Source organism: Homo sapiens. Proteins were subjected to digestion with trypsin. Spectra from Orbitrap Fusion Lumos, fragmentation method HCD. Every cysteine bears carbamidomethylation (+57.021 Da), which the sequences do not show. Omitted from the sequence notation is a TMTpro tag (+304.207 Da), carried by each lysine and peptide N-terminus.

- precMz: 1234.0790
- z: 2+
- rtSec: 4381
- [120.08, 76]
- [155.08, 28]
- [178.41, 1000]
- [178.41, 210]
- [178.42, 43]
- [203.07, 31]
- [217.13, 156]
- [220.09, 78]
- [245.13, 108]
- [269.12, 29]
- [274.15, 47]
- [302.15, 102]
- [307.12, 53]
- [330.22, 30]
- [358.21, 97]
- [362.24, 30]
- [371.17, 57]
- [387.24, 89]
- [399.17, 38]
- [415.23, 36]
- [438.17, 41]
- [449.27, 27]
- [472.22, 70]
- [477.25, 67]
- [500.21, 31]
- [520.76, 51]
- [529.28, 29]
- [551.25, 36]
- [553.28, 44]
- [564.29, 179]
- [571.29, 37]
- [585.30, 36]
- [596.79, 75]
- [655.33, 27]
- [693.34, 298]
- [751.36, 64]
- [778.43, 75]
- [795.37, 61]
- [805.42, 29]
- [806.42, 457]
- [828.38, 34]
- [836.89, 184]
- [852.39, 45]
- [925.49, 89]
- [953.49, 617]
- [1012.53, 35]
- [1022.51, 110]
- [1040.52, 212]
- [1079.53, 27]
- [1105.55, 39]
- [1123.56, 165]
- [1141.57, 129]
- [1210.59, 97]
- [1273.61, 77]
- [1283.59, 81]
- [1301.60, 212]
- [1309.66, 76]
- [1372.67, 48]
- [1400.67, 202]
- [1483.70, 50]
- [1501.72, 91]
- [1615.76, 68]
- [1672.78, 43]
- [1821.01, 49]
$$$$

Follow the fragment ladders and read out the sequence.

Since the precursor at m/z 1234.0790 has charge 2+, its neutral mass is 2466.143 Da.

y ladder from the C-terminus, baseline water + proton = 19.018:
y2 220.09: +201.07 = tentatively N + S, order unknown
y3 307.12: +87.03 = S
y4 438.17: +131.05 = M
y5 551.25: +113.08 = L/I
y7 795.37: +244.12 = tentatively F + P, or L/I + M, order unknown
y8 852.39: +57.02 = G
Last y -> MH+ (whole peptide): 1614.76 = a gap (residues unknown)

The b ladder begins at 1.007 (a proton) and is read from the N-terminus:
b1 362.24: +361.23 = G with the terminal +304.21
b2 449.27: +87.03 = S
b3 564.29: +115.02 = D
b4 693.34: +129.05 = E
b5 806.42: +113.08 = L/I
b6 953.49: +147.07 = F
b7 1040.52: +87.03 = S
b8 1141.57: +101.05 = T
b9 1301.60: +160.03 = C(+57.02)
b10 1400.67: +99.07 = V
b11 1501.72: +101.05 = T
b12 1615.76: +114.04 = N
b13 1672.78: +57.02 = G

So far the sequence reads GSDELFSTCVTNG[244.12 Da]LMS[201.07 Da], with masses in place of the unread parts. L is written for L/I.

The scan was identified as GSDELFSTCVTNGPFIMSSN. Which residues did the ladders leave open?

PF weighs 244.121, for the gap of 244.12.
SN weighs 201.075, for the gap of 201.07.
The whole peptide comes to 2466.137 Da, against 2466.143 measured.

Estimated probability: 99%
Fragment matches:
953.49: b(6)
806.42: b(5)
693.34: b(4)
1040.52: b(7)
1301.60: b(9)
1400.67: b(10)
564.29: b(3)
1123.56: b(8)-H2O
217.13: int PF-CO
1141.57: b(8)
1022.51: b(7)-H2O
245.13: int PF
302.15: int GPF
358.21: int PFI
1501.72: b(11)
925.49: a(6)
1283.59: b(9)-H2O
220.09: y(2)
1273.61: a(9)
120.08: F immonium
778.43: a(5)
1615.76: b(12)
795.37: y(7)
307.12: y(3)
1483.70: b(11)-H2O
1372.67: a(10)
852.39: y(8)
1672.78: b(13)
438.17: y(4)
551.25: y(5)
415.23: int GPFI
1012.53: a(7)
203.07: y(2)-NH3
362.24: b(1)
269.12: int NGP
155.08: int GP
449.27: b(2)